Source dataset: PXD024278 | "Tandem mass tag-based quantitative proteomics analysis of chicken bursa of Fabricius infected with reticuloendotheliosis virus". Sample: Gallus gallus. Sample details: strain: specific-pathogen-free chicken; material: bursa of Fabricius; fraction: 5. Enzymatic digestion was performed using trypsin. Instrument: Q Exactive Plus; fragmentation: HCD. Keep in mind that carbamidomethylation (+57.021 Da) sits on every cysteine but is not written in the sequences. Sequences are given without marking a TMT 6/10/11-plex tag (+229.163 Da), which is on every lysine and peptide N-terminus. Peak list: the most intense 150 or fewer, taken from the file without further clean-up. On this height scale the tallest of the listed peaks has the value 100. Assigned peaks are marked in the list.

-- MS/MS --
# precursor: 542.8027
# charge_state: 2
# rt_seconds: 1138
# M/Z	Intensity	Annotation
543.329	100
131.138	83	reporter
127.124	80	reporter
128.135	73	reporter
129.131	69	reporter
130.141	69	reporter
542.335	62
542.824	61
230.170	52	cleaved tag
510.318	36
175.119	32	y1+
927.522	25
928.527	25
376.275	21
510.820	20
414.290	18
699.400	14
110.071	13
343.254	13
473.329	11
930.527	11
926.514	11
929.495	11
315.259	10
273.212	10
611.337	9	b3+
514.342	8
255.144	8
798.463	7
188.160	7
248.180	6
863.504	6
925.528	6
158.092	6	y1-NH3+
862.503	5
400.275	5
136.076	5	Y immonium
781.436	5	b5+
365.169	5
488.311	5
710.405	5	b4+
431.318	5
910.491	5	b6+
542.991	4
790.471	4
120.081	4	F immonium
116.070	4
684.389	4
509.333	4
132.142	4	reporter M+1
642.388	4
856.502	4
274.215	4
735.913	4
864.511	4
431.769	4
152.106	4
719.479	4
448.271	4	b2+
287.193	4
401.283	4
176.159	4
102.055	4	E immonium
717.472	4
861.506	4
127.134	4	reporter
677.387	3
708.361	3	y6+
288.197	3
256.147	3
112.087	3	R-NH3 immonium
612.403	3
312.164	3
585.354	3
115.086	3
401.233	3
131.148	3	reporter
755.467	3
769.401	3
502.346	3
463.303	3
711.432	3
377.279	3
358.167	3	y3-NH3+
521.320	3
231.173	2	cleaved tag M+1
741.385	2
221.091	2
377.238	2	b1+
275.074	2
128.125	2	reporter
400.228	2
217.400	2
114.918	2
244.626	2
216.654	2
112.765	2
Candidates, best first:
1. FAYVAER - highly likely, 95%
Mods: only the fixed ones
Monoisotopic mass: 1083.5916 Da
Precursor mass error: -0.7 ppm
Bond coverage: 6 of 6
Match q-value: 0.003